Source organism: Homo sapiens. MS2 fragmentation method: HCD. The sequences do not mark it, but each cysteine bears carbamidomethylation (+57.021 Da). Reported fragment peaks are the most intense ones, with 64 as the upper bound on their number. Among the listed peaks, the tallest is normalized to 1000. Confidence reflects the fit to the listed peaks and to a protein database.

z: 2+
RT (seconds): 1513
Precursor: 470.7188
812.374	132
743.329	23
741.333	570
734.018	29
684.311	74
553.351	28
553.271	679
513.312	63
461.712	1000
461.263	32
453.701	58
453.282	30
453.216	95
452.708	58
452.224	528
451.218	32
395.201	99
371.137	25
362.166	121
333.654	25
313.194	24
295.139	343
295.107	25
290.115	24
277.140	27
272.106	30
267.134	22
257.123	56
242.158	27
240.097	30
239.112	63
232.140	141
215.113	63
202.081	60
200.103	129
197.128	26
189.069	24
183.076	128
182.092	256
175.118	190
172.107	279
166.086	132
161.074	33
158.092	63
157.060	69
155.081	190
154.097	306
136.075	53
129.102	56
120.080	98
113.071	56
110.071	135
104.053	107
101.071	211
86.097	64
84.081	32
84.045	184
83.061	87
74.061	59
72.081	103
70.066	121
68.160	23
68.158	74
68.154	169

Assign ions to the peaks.
175.118 y1 +R
232.140 y2 +G
395.201 y3 +Y
452.224 y4 +G
553.271 y5 +T
277.140 y5^2+
684.311 y6 +M
741.333 y7 +G
812.374 y8 +A
200.103 b2 +QA
257.123 b3 +G
158.092 y1-NH3
215.113 y2-NH3
333.654 y6-H2O^2+
362.166 y7-H2O^2+
182.092 b2-H2O
183.076 b2-NH3
239.112 b3-H2O
240.097 b3-NH3
371.137 b4-NH3
101.071 a1
172.107 a2
461.712 p-H2O^2+
161.074 int GM-CO
189.069 int GM
272.106 int GMT-H2O
290.115 int GMT
74.061 Imm-T
84.045 Imm-Q-NH3
104.053 Imm-M
136.075 Imm-Y

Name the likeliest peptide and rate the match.
QAGMTGYGR
Match probability: 0.99

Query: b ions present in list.
b2 and b3.